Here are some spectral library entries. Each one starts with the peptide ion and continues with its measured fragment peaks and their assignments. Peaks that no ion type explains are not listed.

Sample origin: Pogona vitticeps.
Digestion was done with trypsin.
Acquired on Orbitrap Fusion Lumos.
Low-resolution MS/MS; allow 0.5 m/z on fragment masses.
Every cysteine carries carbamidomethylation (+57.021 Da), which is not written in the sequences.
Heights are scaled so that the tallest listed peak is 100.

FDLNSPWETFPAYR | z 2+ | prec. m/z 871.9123
-----
263.12 (7%) "b2"
409.13 (5%) "y3"
490.27 (4%) "b4"
506.35 (20%) "y4"
559.20 (8%) "b5-H2O"
577.21 (7%) "b5"
583.95 (11%) "y9++"
653.39 (11%) "y5"
754.39 (21%) "y6"
832.38 (7%) "a7"
860.33 (6%) "b7"
865.51 (7%) "y7-H2O"
883.42 (15%) "y7"
1069.49 (19%) "y8"
1166.56 (100%) "y9"
1235.58 (4%) "y10-H2O"
1253.57 (31%) "y10"
1350.64 (5%) "y11-NH3"
1367.68 (19%) "y11"
1480.70 (4%) "y12"
-----
Posterior probability: 99%

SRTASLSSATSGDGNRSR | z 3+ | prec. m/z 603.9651
-----
616.35 (6%) "b6"
654.51 (8%) "y13++"
687.37 (5%) "y6-NH3"
697.88 (14%) "y14++"
703.40 (7%) "b7"
733.47 (22%) "y15++"
744.39 (14%) "y7-NH3"
761.24 (3%) "y7"
772.45 (6%) "b8-H2O"
775.11 (15%) "b16++ or y16-H2O++"
784.02 (67%) "y16++"
790.43 (10%) "b8"
818.62 (13%) "b17++"
831.41 (19%) "y8-NH3"
848.40 (3%) "y8"
861.48 (17%) "b9"
932.44 (12%) "y9-NH3"
944.52 (3%) "b10-H2O"
949.42 (2%) "y9"
962.48 (6%) "b10"
1003.45 (3%) "y10-NH3"
1049.55 (2%) "b11"
1177.58 (3%) "y12-NH3"
1203.59 (3%) "b13-H2O"
1221.58 (100%) "b13"
-----
Posterior probability: 99%

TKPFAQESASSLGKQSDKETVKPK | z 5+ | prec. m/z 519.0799
-----
230.13 (29%) "b2"
244.19 (43%) "y2"
298.94 (52%) "a3"
415.12 (42%) "y7++"
544.96 (98%) "b5 or y15+++"
568.46 (56%) "y16+++"
572.32 (29%) "y5"
597.30 (73%) "y17+++"
673.03 (100%) "y12++ or b6"
701.36 (39%) "y6"
773.17 (46%) "y14++"
816.67 (84%) "y15++"
852.21 (28%) "y16++"
895.66 (33%) "y17++"
-----
Posterior probability: 99%

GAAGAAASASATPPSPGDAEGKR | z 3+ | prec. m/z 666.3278
-----
200.14 (5%) "b3"
257.18 (5%) "b4"
300.21 (5%) "a5"
328.27 (7%) "b5"
399.25 (5%) "b6"
415.36 (9%) "y8++"
470.31 (5%) "b7"
542.43 (5%) "y5-H2O"
555.99 (100%) "y11++"
560.37 (8%) "y5"
606.19 (12%) "y12++"
610.34 (6%) "b9-H2O"
642.10 (9%) "y13++"
661.85 (33%) "b17++"
685.54 (8%) "y14++"
764.34 (9%) "y16++"
829.44 (19%) "y8"
835.64 (18%) "y18++"
899.62 (15%) "y20++"
916.45 (7%) "y9"
935.19 (10%) "y21++"
1013.57 (26%) "y10"
1110.58 (84%) "y11"
1211.68 (13%) "y12"
-----
Posterior probability: 99%

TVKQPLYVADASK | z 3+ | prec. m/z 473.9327
-----
173.25 (29%) "a2"
277.85 (14%) "b5++"
305.20 (17%) "y3"
420.26 (21%) "y4"
456.38 (100%) "b8-H2O++"
465.54 (17%) "b8++"
491.34 (62%) "y5"
537.42 (13%) "y10-H2O++ or b5-NH3"
554.36 (27%) "b5"
590.35 (62%) "y6"
667.47 (24%) "b6"
753.40 (89%) "y7"
830.49 (17%) "b7"
963.53 (30%) "y9"
-----
Posterior probability: 99%